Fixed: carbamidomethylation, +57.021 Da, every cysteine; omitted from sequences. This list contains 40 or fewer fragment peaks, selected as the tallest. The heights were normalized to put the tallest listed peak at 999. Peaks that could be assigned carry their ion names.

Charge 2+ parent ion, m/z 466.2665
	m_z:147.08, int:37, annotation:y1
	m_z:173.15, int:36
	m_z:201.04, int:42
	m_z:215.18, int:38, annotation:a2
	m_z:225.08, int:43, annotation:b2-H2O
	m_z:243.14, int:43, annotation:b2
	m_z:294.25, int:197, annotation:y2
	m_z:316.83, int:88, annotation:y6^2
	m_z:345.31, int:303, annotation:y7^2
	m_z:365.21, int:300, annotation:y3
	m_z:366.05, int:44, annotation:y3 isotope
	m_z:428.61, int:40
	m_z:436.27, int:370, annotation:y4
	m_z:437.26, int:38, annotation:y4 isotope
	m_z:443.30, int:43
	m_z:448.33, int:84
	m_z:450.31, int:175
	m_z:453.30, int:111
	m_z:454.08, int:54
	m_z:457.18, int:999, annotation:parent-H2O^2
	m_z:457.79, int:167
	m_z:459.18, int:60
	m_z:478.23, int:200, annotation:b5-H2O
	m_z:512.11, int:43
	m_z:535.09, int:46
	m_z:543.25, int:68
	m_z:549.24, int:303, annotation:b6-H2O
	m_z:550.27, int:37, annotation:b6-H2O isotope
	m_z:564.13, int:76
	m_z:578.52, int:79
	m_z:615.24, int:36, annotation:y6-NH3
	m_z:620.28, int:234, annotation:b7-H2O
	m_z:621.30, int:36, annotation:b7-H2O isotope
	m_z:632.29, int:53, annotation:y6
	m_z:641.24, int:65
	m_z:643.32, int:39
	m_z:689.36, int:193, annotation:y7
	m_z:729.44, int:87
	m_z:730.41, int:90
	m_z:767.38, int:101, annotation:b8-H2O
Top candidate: EIGPVAAFK (confidence 0.99)
Modified residues: none
Calculated mass: 930.5175 Da
Precursor mass error: +1.1 ppm
Share of listed intensity explained: 72%
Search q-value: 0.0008
Measured neutral mass: 930.518 Da

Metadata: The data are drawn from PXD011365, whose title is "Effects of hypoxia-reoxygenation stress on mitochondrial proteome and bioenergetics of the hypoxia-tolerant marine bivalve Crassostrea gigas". The biological material was derived from Magallana gigas. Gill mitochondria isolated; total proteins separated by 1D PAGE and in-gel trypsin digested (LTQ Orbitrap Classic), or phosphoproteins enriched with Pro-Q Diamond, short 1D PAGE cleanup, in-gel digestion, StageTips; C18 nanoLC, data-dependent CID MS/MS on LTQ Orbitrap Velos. Protease used: trypsin. Expect fragment mass errors of up to 0.5 m/z.